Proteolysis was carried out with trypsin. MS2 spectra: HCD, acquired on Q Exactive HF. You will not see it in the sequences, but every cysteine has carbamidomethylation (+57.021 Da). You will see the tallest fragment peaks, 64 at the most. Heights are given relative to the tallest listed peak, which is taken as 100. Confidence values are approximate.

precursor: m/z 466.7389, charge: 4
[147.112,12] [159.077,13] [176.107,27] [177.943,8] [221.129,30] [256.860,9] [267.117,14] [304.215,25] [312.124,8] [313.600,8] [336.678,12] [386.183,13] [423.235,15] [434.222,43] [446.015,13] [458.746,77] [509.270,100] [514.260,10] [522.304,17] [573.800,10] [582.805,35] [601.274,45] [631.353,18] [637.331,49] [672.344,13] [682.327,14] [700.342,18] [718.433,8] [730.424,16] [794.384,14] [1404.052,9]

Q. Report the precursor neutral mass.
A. 1862.926 Da; that is (m/z − 1.00728) times 4.

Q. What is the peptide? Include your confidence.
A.
1. TFHTGGVFTGEVARQEK (99%)

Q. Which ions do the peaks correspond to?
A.
m/z 509.270: y9++
m/z 458.746: y8++
m/z 601.274: b6
m/z 582.805: y10++
m/z 221.129: a2
m/z 631.353: y5
m/z 700.342: b7
m/z 730.424: y6
m/z 682.327: b7-H2O
m/z 386.183: b3
m/z 672.344: a7
m/z 159.077: internal TG
m/z 147.112: y1
m/z 573.800: y10-H2O++

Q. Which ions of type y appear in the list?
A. y1, y5, y6, y8, y9 and y10.

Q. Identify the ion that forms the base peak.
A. m/z 509.270 corresponds to y9++, i.e. the last 9 residues (TGEVARQEK), charge 2+.